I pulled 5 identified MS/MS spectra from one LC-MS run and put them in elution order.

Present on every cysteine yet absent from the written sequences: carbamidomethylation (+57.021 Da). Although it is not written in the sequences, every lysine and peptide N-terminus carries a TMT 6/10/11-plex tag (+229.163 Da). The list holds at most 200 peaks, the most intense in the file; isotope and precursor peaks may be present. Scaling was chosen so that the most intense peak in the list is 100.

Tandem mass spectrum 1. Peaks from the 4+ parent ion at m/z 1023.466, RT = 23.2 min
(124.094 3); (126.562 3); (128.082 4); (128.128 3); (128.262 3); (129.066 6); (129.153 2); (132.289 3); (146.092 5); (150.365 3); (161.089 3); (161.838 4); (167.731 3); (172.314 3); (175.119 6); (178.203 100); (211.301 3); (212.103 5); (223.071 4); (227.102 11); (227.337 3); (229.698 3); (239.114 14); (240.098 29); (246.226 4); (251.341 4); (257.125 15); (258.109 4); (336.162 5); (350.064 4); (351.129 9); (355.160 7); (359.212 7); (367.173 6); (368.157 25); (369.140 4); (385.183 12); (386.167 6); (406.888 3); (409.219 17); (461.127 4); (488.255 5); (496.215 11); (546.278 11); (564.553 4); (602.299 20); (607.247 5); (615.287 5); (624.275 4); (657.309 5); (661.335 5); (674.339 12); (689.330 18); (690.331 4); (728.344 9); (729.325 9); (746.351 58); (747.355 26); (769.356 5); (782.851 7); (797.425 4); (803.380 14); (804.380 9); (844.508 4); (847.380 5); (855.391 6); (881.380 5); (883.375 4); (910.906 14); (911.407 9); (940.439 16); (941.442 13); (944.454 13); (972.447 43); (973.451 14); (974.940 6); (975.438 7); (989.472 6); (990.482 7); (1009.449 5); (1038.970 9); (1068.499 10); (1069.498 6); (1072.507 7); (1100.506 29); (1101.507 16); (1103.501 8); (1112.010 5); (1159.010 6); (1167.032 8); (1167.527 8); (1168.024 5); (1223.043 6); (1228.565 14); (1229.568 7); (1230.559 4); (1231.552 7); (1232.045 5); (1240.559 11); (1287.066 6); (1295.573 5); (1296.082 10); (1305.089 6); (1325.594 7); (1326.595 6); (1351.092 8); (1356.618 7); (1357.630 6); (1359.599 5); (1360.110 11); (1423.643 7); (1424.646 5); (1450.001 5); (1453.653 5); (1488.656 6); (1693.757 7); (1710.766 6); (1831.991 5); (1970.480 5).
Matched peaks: 746.351: b5; 972.447: b7; 240.098: internal-EQ-H2O; 1100.506: b8; 747.355: b5 13C; 368.157: internal-EQQ-H2O; 602.299: b3; 689.330: b4; 409.219: y3; 1101.507: b8 13C; 940.439: y7; 257.125: internal-QQ; 973.451: b7 13C; 910.906: y14-NH3++; 1228.565: b9; 803.380: y6; 944.454: a7; 941.442: y7 13C; 385.183: internal-QQQ; 674.339: y5; 546.278: y4; 1360.110: y21-NH3++ 13C; 227.102: internal-PE; 1296.082: y20-NH3++ 13C; 1068.499: y8; 728.344: b5-H2O; 804.380: y6 13C; 729.325: b5-NH3; 1038.970: y16-NH3++; 911.407: y14-NH3++ 13C; 1167.527: y18-NH3++ 13C; 1167.032: y18-NH3++; 1229.568: b9 13C; 975.438: y15-NH3++ 13C; 355.160: internal-PEQ; 1423.643: y22-NH3++; 1072.507: a8; 1325.594: y10; 1231.552: y19-NH3++; 359.212: b1; 1356.618: b10; 782.851: y12-NH3++; 175.119: y1; 1326.595: y10 13C; 1069.498: y8 13C; 1357.630: b10 13C; 855.391: y13++; 974.940: y15-NH3++; 386.167: internal-EQQ; 657.309: y5-NH3; 1232.045: y19-NH3++ 13C; 661.335: a4; 1295.573: y20-NH3++; 1168.024: y18-NH3++ 13C2; 1453.653: y11; 488.255: b2; 1359.599: y21-NH3++; 258.109: internal-EQ; 690.331: b4 13C; 128.128: reporter
What it could be:
1. EENSGPEQQQQQEQQQQQQQQQEQHEQHSFR	0.99
Monoisotopic mass: 4089.8349 Da; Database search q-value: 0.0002; From protein: Equilibrative nucleobase transporter 1 (Slc43a3, A2AVZ9); Protein positions: 256-286

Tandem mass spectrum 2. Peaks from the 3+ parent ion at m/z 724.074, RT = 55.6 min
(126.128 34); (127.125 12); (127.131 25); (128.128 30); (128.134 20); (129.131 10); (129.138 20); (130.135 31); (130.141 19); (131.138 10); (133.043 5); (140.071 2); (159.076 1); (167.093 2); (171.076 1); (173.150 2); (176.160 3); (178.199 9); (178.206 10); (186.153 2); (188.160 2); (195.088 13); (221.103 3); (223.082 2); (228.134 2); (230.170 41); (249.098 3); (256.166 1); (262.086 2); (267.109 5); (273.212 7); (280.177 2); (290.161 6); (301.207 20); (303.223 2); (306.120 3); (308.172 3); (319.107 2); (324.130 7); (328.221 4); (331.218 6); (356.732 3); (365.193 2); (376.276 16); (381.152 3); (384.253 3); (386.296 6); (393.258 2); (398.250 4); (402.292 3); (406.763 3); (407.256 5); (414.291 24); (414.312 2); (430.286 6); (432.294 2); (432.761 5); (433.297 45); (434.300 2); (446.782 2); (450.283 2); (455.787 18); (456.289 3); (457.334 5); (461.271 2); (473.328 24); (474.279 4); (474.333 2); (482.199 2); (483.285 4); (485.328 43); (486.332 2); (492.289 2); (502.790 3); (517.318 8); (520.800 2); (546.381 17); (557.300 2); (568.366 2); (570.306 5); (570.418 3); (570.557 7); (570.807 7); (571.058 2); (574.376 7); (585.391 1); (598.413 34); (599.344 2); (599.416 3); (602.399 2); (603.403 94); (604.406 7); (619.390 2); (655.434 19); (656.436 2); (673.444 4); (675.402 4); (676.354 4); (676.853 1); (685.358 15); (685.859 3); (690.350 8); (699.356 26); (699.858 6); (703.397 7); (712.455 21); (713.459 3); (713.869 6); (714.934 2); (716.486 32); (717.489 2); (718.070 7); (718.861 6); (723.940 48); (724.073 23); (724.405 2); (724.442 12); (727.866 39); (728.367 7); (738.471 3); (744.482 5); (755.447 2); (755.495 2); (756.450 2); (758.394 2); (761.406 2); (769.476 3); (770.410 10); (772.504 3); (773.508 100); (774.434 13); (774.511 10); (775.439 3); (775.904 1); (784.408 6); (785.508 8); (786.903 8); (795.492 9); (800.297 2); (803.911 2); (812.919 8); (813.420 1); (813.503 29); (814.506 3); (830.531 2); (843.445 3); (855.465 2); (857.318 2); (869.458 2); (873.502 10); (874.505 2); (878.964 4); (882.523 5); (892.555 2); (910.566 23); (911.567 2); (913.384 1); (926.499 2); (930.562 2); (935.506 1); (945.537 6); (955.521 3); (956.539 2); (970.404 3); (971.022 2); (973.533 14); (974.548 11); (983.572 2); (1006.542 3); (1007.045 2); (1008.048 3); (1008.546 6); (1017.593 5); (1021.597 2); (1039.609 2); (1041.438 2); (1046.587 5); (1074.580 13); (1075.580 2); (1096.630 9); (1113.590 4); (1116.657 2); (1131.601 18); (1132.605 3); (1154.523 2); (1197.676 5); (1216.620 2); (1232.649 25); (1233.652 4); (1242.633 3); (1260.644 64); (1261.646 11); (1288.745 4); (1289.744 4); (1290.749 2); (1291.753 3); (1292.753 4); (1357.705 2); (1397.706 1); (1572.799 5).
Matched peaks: 773.508: y6; 603.403: y4; 1260.644: b11; 433.297: y2; 485.328: b3; 230.170: whole tag; 727.866: b13++; 126.128: reporter; 598.413: b4; 716.486: y5; 130.135: reporter; 128.128: reporter; 813.503: b7; 699.356: b12++; 127.131: reporter; 1232.649: a11; 414.291: b2; 724.073: p+++; 910.566: y7; 712.455: b6; 128.134: reporter; 129.138: reporter; 301.207: b1; 655.434: b5; 130.141: reporter; 1131.601: b10; 455.787: y7++; 546.381: y3; 376.276: y1; 973.533: b8; 195.088: internal-HG; 1074.580: b9; 127.125: reporter; 1261.646: b11 13C; 129.131: reporter; 774.511: y6 13C; 131.138: reporter; 1096.630: y9; 795.492: b7-H2O; 812.919: b15++; 786.903: y14++; 690.350: b12-H2O++; 785.508: a7; 273.212: a1; 728.367: b13++ 13C; 604.406: y4 13C; 324.130: internal-GEH; 718.070: p-H2O+++; 718.861: b13-H2O++; 784.408: b14++; 945.537: a8; 699.858: b12++ 13C; 386.296: a2; 133.043: imm. C(cam); 457.334: a3; 267.109: internal-EH; 1046.587: a9; 1572.799: y14; 1197.676: y10; 1233.652: a11 13C; 1113.590: b10-H2O; 878.964: y16++; 306.120: internal-GEH-H2O; 1132.605: b10 13C; 843.445: y15++; 456.289: y7++ 13C; 381.152: internal-GEHG; 955.521: b8-H2O; 308.172: internal-HGI; 570.418: a4; 1242.633: b11-H2O; 814.506: b7 13C; 249.098: internal-EH-H2O; 599.416: b4 13C; 713.459: b6 13C; 911.567: y7 13C; 365.193: internal-HGIG; 167.093: internal-HG-CO; 724.405: p+++ 13C; 228.134: internal-LGG; 717.489: y5 13C; 1039.609: y8; 319.107: internal-GTC; 599.344: y10++; 1021.597: y8-H2O; 486.332: b3 13C; 262.086: internal-TC; 1357.705: y11; 656.436: b5 13C; 758.394: y13++; 803.911: b15-H2O++; 1075.580: b9 13C; 926.499: y17-H2O++; 869.458: b16++; 434.300: y2 13C; 935.506: y17++; 159.076: internal-GT; 1397.706: b12; 813.420: b15++ 13C; 585.391: y4-H2O
What it could be:
1. ALALGGTCTGEHGIGLGK	0.99
Monoisotopic mass: 2169.1982 Da; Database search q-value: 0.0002; From protein: Probable D-lactate dehydrogenase, mitochondrial (Ldhd, Q7TNG8); Protein positions: 432-449
Probable co-eluting peptide: TVSWAVTPK/2 at m/z 723.94, with 430.286: b2; 473.328: y2; 517.318: b3; 574.376: y3; 673.444: y4; 703.397: b4; 744.482: y5; 774.434: b5; 873.502: b6; 930.562: y6; 974.548: b7; 1017.593: y7; 1116.657: y8

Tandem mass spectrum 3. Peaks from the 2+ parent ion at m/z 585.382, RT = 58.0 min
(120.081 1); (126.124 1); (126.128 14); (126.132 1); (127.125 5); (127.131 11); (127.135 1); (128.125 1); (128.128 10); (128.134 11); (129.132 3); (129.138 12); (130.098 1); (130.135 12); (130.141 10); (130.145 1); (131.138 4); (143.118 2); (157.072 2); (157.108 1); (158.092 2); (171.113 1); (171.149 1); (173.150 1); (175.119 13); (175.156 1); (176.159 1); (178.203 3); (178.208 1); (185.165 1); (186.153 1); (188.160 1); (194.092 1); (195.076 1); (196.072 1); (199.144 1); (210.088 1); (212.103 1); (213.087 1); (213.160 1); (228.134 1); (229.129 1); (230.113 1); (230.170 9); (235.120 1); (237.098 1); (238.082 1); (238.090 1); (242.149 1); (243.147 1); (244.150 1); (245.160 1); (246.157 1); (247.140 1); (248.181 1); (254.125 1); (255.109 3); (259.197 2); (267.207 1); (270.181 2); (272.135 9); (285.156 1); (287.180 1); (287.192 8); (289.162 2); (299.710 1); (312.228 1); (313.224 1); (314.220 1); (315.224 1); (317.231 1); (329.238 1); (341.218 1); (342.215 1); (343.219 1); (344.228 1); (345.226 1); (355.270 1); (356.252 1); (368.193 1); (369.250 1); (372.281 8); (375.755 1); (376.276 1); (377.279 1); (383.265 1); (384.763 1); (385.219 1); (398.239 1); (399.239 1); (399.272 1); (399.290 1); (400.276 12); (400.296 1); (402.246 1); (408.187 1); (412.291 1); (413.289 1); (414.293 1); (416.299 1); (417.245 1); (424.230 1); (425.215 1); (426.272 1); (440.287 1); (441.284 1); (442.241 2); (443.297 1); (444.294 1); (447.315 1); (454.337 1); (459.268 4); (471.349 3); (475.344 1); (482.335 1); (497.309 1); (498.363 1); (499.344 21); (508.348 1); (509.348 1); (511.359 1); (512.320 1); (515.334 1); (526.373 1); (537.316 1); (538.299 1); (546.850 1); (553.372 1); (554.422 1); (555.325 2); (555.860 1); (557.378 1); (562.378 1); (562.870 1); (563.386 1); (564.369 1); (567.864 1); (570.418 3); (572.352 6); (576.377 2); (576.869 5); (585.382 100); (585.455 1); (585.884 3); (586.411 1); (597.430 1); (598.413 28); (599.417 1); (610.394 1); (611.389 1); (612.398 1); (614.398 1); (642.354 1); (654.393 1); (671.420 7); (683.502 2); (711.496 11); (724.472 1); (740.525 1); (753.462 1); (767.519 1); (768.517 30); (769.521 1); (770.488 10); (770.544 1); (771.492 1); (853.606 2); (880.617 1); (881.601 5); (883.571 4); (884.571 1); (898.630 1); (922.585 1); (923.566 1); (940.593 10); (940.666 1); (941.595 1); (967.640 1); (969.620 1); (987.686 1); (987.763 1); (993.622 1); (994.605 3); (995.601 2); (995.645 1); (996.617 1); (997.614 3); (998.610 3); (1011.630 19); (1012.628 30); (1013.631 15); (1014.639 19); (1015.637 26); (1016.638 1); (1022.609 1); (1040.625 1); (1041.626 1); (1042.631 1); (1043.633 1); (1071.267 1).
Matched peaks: 585.382: p++; 768.517: b6; 598.413: b4; 499.344: b3; 126.128: reporter; 175.119: y1; 130.135: reporter; 400.276: b2; 129.138: reporter; 128.134: reporter; 711.496: b5; 127.131: reporter; 130.141: reporter; 770.488: y7; 128.128: reporter; 230.170: whole tag; 272.135: y2-NH3; 287.192: b1; 372.281: a2; 671.420: y6; 572.352: y5; 127.125: reporter; 576.869: p-NH3++; 881.601: b7; 883.571: y8; 131.138: reporter; 459.268: y4; 129.132: reporter; 570.418: a4; 471.349: a3; 585.884: p++ 13C; 853.606: a7; 555.325: y5-NH3; 158.092: y1-NH3; 270.181: internal-VLG; 289.162: y2; 576.377: p-H2O++; 143.118: internal-LG-CO; 442.241: y4-NH3; 259.197: a1; 683.502: a5; 995.645: b8; 369.250: internal-VVLG; 385.219: y3-NH3; 213.160: internal-IV; 654.393: y6-NH3; 171.113: internal-LG; 402.246: y3; 312.228: internal-IVV; 398.239: internal-LGIN; 285.156: internal-GIN; 383.265: internal-VLGI; 228.134: internal-IN; 769.521: b6 13C; 753.462: y7-NH3; 185.165: internal-IV-CO; 199.144: internal-VV; 126.124: reporter; 157.108: y1-H2O; 130.145: reporter; 740.525: a6; 171.149: internal-VV-CO; 884.571: y8 13C; 128.125: reporter; 599.417: b4 13C; 771.492: y7 13C; 127.135: reporter; 399.239: internal-LGIN 13C; 126.132: reporter
What it could be:
1. GIVVLGINR	0.99
Monoisotopic mass: 1168.7495 Da; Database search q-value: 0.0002; From protein: Methylglutaconyl-CoA hydratase, mitochondrial (Auh, Q9JLZ3); Protein positions: 63-71

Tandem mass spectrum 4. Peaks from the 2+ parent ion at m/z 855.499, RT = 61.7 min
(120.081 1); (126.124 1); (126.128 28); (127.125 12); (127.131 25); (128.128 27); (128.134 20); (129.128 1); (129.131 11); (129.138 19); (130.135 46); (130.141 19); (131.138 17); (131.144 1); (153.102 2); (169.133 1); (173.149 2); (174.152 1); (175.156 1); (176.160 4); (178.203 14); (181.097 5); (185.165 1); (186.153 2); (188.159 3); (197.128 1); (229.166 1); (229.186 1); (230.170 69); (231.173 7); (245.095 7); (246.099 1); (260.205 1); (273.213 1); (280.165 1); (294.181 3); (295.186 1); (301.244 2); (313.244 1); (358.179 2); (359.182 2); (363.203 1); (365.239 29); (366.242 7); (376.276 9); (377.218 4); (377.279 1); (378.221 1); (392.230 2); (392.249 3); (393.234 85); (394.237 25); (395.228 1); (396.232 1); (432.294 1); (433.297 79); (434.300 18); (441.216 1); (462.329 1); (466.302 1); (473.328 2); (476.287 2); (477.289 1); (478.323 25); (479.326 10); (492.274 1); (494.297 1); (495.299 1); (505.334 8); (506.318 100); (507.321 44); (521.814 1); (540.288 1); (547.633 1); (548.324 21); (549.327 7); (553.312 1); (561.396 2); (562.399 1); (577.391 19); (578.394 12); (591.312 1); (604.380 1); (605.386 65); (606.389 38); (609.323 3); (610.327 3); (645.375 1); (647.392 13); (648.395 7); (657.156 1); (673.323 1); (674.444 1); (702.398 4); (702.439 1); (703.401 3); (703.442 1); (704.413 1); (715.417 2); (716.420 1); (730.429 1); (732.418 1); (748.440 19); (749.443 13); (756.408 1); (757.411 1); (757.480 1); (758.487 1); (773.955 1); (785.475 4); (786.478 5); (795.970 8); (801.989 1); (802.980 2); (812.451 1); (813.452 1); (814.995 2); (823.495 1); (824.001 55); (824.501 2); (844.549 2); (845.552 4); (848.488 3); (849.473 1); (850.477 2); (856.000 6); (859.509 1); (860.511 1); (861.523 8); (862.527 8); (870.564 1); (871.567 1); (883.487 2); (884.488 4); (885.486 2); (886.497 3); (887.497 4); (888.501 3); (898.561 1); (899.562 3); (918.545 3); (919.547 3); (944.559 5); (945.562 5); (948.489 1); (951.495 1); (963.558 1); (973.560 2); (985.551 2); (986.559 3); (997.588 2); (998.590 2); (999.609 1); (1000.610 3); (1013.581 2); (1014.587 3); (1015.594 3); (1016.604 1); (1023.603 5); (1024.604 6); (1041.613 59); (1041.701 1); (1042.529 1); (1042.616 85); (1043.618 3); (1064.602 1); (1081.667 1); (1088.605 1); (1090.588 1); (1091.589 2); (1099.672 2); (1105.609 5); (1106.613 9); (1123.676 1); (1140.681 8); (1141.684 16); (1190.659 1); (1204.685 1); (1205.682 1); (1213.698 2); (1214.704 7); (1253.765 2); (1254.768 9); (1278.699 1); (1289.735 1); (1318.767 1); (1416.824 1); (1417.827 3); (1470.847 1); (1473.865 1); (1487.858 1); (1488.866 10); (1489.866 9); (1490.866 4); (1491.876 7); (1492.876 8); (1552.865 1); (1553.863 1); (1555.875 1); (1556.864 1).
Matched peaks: 506.318: b2; 393.234: b1; 433.297: y2; 230.170: whole tag; 605.386: b3; 1041.613: y8-CH4SO; 130.135: reporter; 507.321: b2 13C; 606.389: b3 13C; 365.239: a1; 126.128: reporter; 128.128: reporter; 127.131: reporter; 394.237: b1 13C; 478.323: a2; 548.324: y3; 128.134: reporter; 748.440: y5; 130.141: reporter; 129.138: reporter; 577.391: a3; 434.300: y2 13C; 131.138: reporter; 647.392: y4; 749.443: y5 13C; 127.125: reporter; 578.394: a3 13C; 129.131: reporter; 479.326: a2 13C; 376.276: y1; 1140.681: y9-CH4SO; 862.527: y6 13C; 861.523: y6; 366.242: a1 13C; 549.327: y3 13C; 648.395: y4 13C; 231.173: whole tag 13C; 245.095: internal-PM[+15.9949]; 945.562: y7-CH4SO 13C; 944.559: y7-CH4SO; 1105.609: y8; 785.475: b5-CH4SO; 1253.765: y10-CH4SO; 358.179: internal-PM[+15.9949]I; 1213.698: b9-CH4SO; 377.279: y1 13C; 898.561: b6-CH4SO; 823.495: p-CH4SO++; 702.439: b4; 673.323: internal-PM[+15.9949]ITVD; 849.473: b5; 703.442: b4 13C; 730.429: y5-H2O; 131.144: reporter; 1204.685: y9; 1205.682: y9 13C; 126.124: reporter; 246.099: internal-PM[+15.9949] 13C; 129.128: reporter; 553.312: y8++; 197.128: internal-VP; 674.444: a4; 169.133: internal-VP-CO; 999.609: b7-CH4SO
What it could be:
1. YIVPM[+15.9949]ITVDGK	0.99
Monoisotopic mass: 1708.9839 Da; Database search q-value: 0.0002; From protein: Aldo-keto reductase family 1 member A1 (Akr1a1, Q9JII6); Protein positions: 298-308

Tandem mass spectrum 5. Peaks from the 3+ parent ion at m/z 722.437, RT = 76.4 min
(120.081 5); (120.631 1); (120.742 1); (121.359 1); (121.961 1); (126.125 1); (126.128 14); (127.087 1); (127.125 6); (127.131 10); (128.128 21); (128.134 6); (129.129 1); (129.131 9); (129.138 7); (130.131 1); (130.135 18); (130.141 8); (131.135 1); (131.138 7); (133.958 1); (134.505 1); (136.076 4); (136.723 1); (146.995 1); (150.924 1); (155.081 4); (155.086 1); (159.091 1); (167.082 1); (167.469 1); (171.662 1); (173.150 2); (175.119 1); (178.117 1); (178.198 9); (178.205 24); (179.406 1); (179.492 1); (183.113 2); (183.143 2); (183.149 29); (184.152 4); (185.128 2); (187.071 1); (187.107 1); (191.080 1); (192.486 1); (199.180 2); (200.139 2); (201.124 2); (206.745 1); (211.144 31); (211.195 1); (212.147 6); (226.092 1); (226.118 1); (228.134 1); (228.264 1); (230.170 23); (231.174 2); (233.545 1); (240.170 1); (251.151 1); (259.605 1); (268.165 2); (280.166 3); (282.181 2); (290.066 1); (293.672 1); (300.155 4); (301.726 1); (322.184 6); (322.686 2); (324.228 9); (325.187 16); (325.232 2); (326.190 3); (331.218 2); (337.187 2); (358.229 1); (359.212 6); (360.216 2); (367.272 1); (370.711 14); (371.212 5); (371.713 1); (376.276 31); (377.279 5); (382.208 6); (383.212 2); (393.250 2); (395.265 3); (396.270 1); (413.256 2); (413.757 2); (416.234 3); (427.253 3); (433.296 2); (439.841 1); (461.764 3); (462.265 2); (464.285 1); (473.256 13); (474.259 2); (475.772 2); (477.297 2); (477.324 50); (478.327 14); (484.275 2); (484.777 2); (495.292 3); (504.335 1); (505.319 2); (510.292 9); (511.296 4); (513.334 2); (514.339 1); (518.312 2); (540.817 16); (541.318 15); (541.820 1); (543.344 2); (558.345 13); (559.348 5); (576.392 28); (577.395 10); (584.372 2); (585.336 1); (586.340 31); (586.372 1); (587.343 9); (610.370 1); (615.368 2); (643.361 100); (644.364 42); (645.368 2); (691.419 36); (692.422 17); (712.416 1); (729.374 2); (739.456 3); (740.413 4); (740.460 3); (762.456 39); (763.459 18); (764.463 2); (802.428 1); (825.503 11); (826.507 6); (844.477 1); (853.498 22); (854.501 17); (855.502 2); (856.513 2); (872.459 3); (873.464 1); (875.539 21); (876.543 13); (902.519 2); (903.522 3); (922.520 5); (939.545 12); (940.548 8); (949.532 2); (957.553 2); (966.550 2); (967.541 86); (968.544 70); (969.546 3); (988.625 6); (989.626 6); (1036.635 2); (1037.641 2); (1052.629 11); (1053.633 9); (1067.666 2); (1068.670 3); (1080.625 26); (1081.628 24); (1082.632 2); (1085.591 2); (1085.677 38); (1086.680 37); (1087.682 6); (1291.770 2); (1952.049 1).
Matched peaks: 643.361: b5; 967.541: b8; 968.544: b8 13C; 477.324: y2; 644.364: b5 13C; 762.456: y5; 1085.677: y8; 1086.680: y8 13C; 691.419: y4; 376.276: y1; 586.340: b4; 211.144: internal-PL; 183.149: internal-PL-CO; 576.392: y3; 1080.625: b9; 1081.628: b9 13C; 230.170: whole tag; 853.498: b7; 128.128: reporter; 875.539: y6; 130.135: reporter; 763.459: y5 13C; 854.501: b7 13C; 692.422: y4 13C; 325.187: internal-PLN; 126.128: reporter; 478.327: y2 13C; 473.256: b3; 876.543: y6 13C; 558.345: a4; 939.545: a8; 825.503: a7; 1052.629: a9; 577.395: y3 13C; 127.131: reporter; 129.131: reporter; 510.292: internal-PLLAD; 324.228: internal-IPL; 1053.633: a9 13C; 587.343: b4 13C; 130.141: reporter; 940.548: a8 13C; 131.138: reporter; 129.138: reporter; 988.625: y7; 826.507: a7 13C; 127.125: reporter; 382.208: internal-GPLN; 212.147: internal-PL 13C; 359.212: b1; 128.134: reporter; 1087.682: y8 13C2; 989.626: y7 13C; 377.279: y1 13C; 559.348: a4 13C; 184.152: internal-PL-CO 13C; 155.081: internal-GP; 300.155: internal-LAD; 511.296: internal-PLLAD 13C; 740.413: b6; 395.265: internal-PLLA; 969.546: b8 13C2; 326.190: internal-PLN 13C; 416.234: b2; 1067.666: y8-H2O; 474.259: b3 13C; 200.139: internal-LN-CO; 201.124: internal-VT; 231.174: whole tag 13C; 1082.632: b9 13C2; 183.113: internal-VT-H2O; 331.218: a1; 764.463: y5 13C2; 360.216: b1 13C; 268.165: internal-LGP; 855.502: b7 13C2; 949.532: b8-H2O; 856.513: b7 13C3; 543.344: y8++; 325.232: internal-IPL 13C; 615.368: a5; 383.212: internal-GPLN 13C; 185.128: internal-LA; 645.368: b5 13C2; 127.087: internal-GP-CO; 228.134: internal-LN; 187.071: internal-AD; 396.270: internal-PLLA 13C; 130.131: reporter; 712.416: a6; 126.125: reporter; 131.135: reporter; 129.129: reporter
What it could be:
1. EGGLGPLNIPLLADVTK	0.99
Monoisotopic mass: 2164.2873 Da; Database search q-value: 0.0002; From protein: Peroxiredoxin-2 (Prdx2, Q61171); Protein positions: 93-109

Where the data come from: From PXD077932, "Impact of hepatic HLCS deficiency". The material is from Mus musculus. Study of how liver-specific loss of the biotin ligase Hlcs, which removes all biotin-dependent carboxylation, changes the liver proteome. Livers of 24 h fasted Hlcs floxed mice injected with eGFP (control) or iCre virus were pooled in one TMT 10-plex set and fractionated into 24 fractions. The sample: run type: fraction series; material: liver; genotype: Hlcs floxed; time: 24 h fasted; tmt mix: eGFP-injected control and iCre-injected Hlcs liver knockout; fraction: 11. Digestion was done with trypsin. Instrument: Orbitrap Fusion Lumos, HCD.